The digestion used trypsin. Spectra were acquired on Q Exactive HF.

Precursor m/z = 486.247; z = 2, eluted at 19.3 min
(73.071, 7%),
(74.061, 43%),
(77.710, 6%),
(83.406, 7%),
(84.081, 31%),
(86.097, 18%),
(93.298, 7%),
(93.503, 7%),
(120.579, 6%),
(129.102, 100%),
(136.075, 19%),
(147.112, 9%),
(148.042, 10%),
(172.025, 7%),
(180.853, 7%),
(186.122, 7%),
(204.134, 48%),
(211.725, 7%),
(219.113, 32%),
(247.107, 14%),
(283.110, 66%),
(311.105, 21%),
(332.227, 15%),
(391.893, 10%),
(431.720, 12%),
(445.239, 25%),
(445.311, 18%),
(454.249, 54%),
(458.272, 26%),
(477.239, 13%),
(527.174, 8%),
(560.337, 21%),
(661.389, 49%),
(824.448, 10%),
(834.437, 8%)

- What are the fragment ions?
  74.061 imm. T; 84.081 imm. K-NH3; 86.097 imm. L/I; 129.102 y1-H2O; 136.075 imm. Y; 147.112 y1; 186.122 y2-H2O; 204.134 y2; 247.107 b2-CH4SO; 283.110 a2; 311.105 b2; 332.227 y3; 445.311 y4; 454.249 parent-CH4SO²⁺; 477.239 parent-H2O²⁺; 527.174 b4; 560.337 y5; 661.389 y6; 824.448 y7

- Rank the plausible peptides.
  M(+15.99)YTDLKGK
Confidence in the match: 0.99